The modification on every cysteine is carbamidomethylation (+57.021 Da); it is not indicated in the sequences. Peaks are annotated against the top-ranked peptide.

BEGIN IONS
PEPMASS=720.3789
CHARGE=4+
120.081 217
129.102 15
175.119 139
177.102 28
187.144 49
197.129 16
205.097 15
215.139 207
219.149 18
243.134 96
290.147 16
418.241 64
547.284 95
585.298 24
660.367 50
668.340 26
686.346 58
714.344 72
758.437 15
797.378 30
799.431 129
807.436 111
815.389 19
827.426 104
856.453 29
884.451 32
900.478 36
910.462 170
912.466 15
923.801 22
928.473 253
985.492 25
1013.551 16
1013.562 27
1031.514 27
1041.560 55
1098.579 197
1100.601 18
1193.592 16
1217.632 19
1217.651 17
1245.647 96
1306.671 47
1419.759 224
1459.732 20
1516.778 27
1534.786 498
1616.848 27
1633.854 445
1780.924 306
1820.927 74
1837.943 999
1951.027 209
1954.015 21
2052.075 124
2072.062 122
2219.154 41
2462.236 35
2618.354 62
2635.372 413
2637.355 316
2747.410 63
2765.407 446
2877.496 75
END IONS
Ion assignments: y1 +R (175.119); y2 +D (290.147); y3 +K (418.241); y4 +E (547.284); y5 +I (660.367); y6 +F (807.436); y9 +RDD (1193.592); y10 +L (1306.671); y11 +L (1419.759); y12 +D (1534.786); y13 +V (1633.854); y14 +F (1780.924); y15 +G (1837.943); y16 +L (1951.027); y17 +T (2052.075); y23 (2765.407); b2 +LE (243.134); b5 +GER (585.298); b6 +E (714.344); b7 +I (827.426); b8 +T (928.473); b9 +L (1041.560); b10 +G (1098.579); b11 +F (1245.647); b13 +VD (1459.732); b18 (2072.062); y12-18 (1516.778); y15-17 (1820.927); y22-18 (2618.354); y23-18 (2747.410); b8-18 (910.462); a2 (215.139); a6 (686.346); a7 (799.431); a8 (900.478); a9 (1013.562); a11 (1217.651); internal GF-28 (177.102); internal GF (205.097); immonium F (120.081)
Best candidate: LEGEREITLGFVDLLRDDFIEKDR (very strong, 99%)
Mods: none
Monoisotopic mass: 2877.4872 Da
Mass error: -0.3 ppm
Backbone bonds with an ion: 19 of 23
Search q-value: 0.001
Neutral mass: 2877.486 Da

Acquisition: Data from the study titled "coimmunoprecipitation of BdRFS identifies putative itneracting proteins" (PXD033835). Organism of origin: Brachypodium distachyon. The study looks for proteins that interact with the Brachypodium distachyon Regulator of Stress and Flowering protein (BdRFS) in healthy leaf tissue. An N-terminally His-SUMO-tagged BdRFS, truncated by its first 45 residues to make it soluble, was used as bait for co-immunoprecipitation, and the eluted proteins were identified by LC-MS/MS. Experimental condition: material: leaf; health: healthy; extract: co-immunoprecipitation eluate, in-gel trypsin digest. Cleavage enzyme: trypsin. The mass spectrometer used for acquisition was Q Exactive HF. Fragment m/z values are singly charged equivalents where a charge could be assigned, and as recorded otherwise.